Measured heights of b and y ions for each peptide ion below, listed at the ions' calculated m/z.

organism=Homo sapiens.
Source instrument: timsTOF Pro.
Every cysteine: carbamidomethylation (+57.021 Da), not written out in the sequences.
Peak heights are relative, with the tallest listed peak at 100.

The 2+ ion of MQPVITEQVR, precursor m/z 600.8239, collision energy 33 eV
260.106 [37] b(2)+
456.228 [62] b(4)+
531.289 [53] y(4)+
632.336 [100] y(5)+
745.420 [41] y(6)+
844.489 [33] y(7)+
941.541 [80] y(8)+

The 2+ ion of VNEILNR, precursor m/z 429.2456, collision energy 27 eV
289.162 [32] y(2)+
343.161 [27] b(3)+
402.246 [42] y(3)+
515.330 [33] y(4)+
644.373 [46] y(5)+
758.416 [100] y(6)+

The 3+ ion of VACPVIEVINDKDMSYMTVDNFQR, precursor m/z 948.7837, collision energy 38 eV
331.143 [55] b(3)+
428.196 [60] b(4)+
527.265 [86] b(5)+
564.289 [56] y(4)+
640.349 [43] b(6)+
679.316 [100] y(5)+
769.391 [35] b(7)+
778.384 [39] y(6)+
792.892 [34] b(14)++
868.460 [33] b(8)+
879.432 [42] y(7)+
917.939 [23] b(16)++
932.404 [38] y(15)++
988.946 [31] y(16)++
1010.472 [33] y(8)+
1038.480 [39] y(17)++
1103.001 [46] y(18)++
1159.543 [28] y(19)++
1173.536 [10] y(9)+
1209.077 [24] y(20)++
1257.604 [37] y(21)++
1260.568 [34] y(10)+
1337.619 [45] y(22)++
1391.608 [23] y(11)+

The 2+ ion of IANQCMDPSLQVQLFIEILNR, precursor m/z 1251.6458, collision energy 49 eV
402.246 [50] y(3)+
427.230 [73] b(4)+
515.330 [57] y(4)+
587.261 [48] b(5)+
644.373 [70] y(5)+
718.301 [100] b(6)+
757.457 [94] y(6)+
833.328 [16] b(7)+
904.525 [52] y(7)+
1017.413 [44] b(9)+
1130.497 [7] b(10)+
1372.795 [57] y(11)+

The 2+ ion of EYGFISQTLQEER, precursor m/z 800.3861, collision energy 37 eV
497.203 [38] b(4)+
561.263 [56] y(4)+
674.347 [69] y(5)+
697.319 [35] b(6)+
775.394 [100] y(6)+
903.453 [35] y(7)+
990.485 [52] y(8)+
1103.569 [37] y(9)+

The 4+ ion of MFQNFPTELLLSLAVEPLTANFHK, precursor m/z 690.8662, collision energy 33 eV
279.116 [85] b(2)+
407.175 [85] b(3)+
464.256 [83] y(8)++
521.218 [52] b(4)+
528.777 [100] y(9)++
616.320 [61] y(5)+
668.286 [25] b(5)+
717.368 [84] y(6)+
830.452 [75] y(7)+
927.505 [73] y(8)+
995.429 [34] b(8)+
1056.547 [79] y(9)+
1108.513 [40] b(9)+
1221.597 [42] b(10)+
1226.653 [55] y(11)+

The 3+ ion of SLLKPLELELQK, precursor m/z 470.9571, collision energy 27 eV
485.284 [100] y(8)++
517.298 [76] y(4)+
539.355 [33] b(5)+
549.332 [63] y(9)++
605.874 [55] y(10)++
630.382 [58] y(5)+
759.425 [46] y(6)+
781.482 [71] b(7)+
872.509 [38] y(7)+
969.562 [42] y(8)+
1023.608 [19] b(9)+

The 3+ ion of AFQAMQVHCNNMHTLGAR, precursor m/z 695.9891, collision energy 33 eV
303.178 [81] y(3)+
347.171 [81] b(3)+
416.262 [60] y(4)+
418.208 [64] b(4)+
517.309 [61] y(5)+
549.249 [42] b(5)+
587.266 [81] y(10)++
654.368 [73] y(6)+
655.796 [98] y(11)++
705.330 [81] y(12)++
769.359 [90] y(13)++
785.329 [39] b(13)++
785.409 [50] y(7)+
834.879 [76] y(14)++
870.398 [73] y(15)++
899.452 [85] y(8)+
934.427 [83] y(16)++
1013.495 [100] y(9)+
1173.525 [64] y(10)+
1187.508 [40] b(10)+
1301.551 [46] b(11)+
1310.584 [90] y(11)+
1432.592 [40] b(12)+